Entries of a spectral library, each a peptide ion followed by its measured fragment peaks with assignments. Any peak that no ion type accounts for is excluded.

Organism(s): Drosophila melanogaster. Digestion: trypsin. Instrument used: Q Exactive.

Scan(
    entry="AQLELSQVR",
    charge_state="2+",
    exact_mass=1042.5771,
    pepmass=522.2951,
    mz=[101.071, 175.119, 183.076, 200.103, 214.155, 215.138, 225.123, 242.149, 243.133, 274.186, 313.186, 489.276, 602.363, 731.403, 844.488],
    i=[2.4, 18.7, 34.2, 85.9, 3.6, 3.3, 11.3, 5.3, 7.5, 3.3, 6.1, 28.1, 42.8, 60.6, 100.0],
    ann=["immonium Q", "y1", "b2-NH3", "b2", "internal QL-CO", "internal LE-CO", "internal LE-H2O", "internal QL", "internal LE", "y2", "b3", "y4", "y5", "y6", "y7"]
)
Confidence in the match: secure

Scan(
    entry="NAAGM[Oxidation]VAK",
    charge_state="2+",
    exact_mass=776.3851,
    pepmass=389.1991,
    mz=[129.102, 130.086, 147.113, 158.093, 186.087, 218.150, 240.099, 257.126, 276.101, 304.132, 317.218, 457.276, 521.276, 528.315, 592.311],
    i=[28.9, 19.0, 32.2, 100.0, 44.8, 25.4, 6.0, 9.4, 21.8, 5.9, 26.5, 23.0, 64.2, 59.5, 42.6],
    ann=["y1-H2O", "y1-NH3", "y1", "a2", "b2", "y2", "b3-NH3", "b3", "internal AGM[Oxidation]", "internal GM[Oxidation]V", "y3", "y5-CH4SO", "y5", "y6-CH4SO", "y6"]
)
Confidence in the match: secure

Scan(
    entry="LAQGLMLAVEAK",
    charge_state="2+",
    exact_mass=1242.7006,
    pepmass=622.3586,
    mz=[101.070, 129.102, 147.113, 157.133, 185.129, 201.122, 257.124, 347.192, 630.384, 761.425, 931.522],
    i=[81.0, 100.0, 40.9, 34.8, 27.2, 29.2, 29.2, 28.2, 29.6, 69.5, 50.6],
    ann=["immonium Q", "y1-H2O", "y1", "a2", "b2", "y2-NH3", "internal AQG", "y3", "y6", "y7", "y9"]
)
Confidence in the match: secure

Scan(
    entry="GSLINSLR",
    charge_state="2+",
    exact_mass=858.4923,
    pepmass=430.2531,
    mz=[127.051, 145.061, 158.093, 175.119, 240.135, 258.146, 271.177, 288.205, 358.210, 371.230, 375.234, 472.256, 489.279, 585.332, 602.366, 715.446],
    i=[3.1, 5.8, 7.6, 34.4, 40.8, 11.6, 3.8, 7.1, 4.1, 2.7, 13.2, 11.8, 100.0, 2.5, 91.1, 4.3],
    ann=["b2-H2O", "b2", "y1-NH3", "y1", "b3-H2O", "b3", "y2-NH3", "y2", "y3-NH3", "b4", "y3", "y4-NH3", "y4", "y5-NH3", "y5", "y6"]
)
Confidence in the match: secure

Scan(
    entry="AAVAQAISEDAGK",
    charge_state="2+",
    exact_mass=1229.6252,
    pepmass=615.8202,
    mz=[101.071, 115.087, 129.103, 130.086, 143.082, 143.118, 147.113, 171.113, 200.103, 204.135, 214.155, 217.081, 242.150, 271.139, 275.171, 285.191, 299.170, 313.187, 332.107, 370.208, 384.222, 390.198, 424.219, 441.244, 501.229, 512.281, 519.239, 588.261, 606.273, 701.345, 719.355, 790.394, 900.439, 901.426, 918.450, 989.488],
    i=[6.9, 16.4, 5.9, 1.7, 30.6, 10.1, 3.8, 13.5, 17.1, 12.3, 2.0, 2.5, 67.2, 18.3, 27.7, 6.5, 9.3, 24.5, 9.7, 8.6, 4.0, 20.7, 4.3, 4.2, 2.3, 6.7, 12.3, 3.7, 71.4, 2.9, 53.3, 100.0, 20.6, 36.8, 36.1, 69.5],
    ann=["immonium Q", "a2", "y1-H2O", "y1-NH3", "b2", "internal AV-CO", "y1", "internal AV", "internal AQ", "y2", "a3", "internal SE", "b3", "internal AQA", "y3", "a4", "internal VAQ", "b4", "internal SED", "internal AVAQ", "internal AQAI", "y4", "b5-NH3", "b5", "y5-H2O", "b6", "y5", "y6-H2O", "y6", "y7-H2O", "y7", "y8", "y9-H2O", "y9-NH3", "y9", "y10"]
)
Confidence in the match: secure